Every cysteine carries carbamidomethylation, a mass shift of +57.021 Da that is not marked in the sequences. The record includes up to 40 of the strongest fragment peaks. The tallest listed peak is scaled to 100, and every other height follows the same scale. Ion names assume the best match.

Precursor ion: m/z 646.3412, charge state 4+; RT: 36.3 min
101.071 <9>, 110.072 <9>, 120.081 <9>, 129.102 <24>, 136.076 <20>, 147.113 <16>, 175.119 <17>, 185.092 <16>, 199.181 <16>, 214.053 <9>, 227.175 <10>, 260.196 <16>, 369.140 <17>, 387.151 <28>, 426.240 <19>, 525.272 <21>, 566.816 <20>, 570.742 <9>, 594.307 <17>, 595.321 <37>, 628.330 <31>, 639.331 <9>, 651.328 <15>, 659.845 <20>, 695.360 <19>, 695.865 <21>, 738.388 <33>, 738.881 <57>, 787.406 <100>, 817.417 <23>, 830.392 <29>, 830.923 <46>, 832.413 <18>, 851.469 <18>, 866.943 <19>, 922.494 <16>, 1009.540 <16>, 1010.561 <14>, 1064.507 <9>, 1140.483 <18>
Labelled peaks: 175.119 = y1 +R, 566.816 = y11^2+, 595.321 = y12^2+ +G, 659.845 = y13^2+ +E, 695.360 = y14^2+ +A, 738.881 = y15^2+ +S, 787.406 = y16^2+ +P, 525.272 = y16^3+, 830.923 = y17^2+ +S, 738.388 = b7, 851.469 = b8 +L, 426.240 = b8^2+, 1009.540 = b10 +AS, 651.328 = y13-NH3^2+, 185.092 = internal SP, 695.865 = y14^2+ isotope
Best hit: AADRLPNLASPSAEGPPRPSPGTAPR 0.90
Chemical formula: C110H180N36O36
Calculated monoisotopic mass: 2581.3361 Da
Intensity explained: 54%
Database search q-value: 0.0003
Protein match: Target of Myb1 membrane trafficking protein (Tom1, O88746)
Location: 453-478
Organism: Mus musculus
Stretches of unproven order: A1-N7, P16-P25

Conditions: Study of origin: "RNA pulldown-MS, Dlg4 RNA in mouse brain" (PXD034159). Species: Mus musculus. Experimental condition: material: brain lysate; extract: RNA pulldown eluate (biotin elution). The protease used was trypsin. The instrument in this experiment was Q Exactive HF.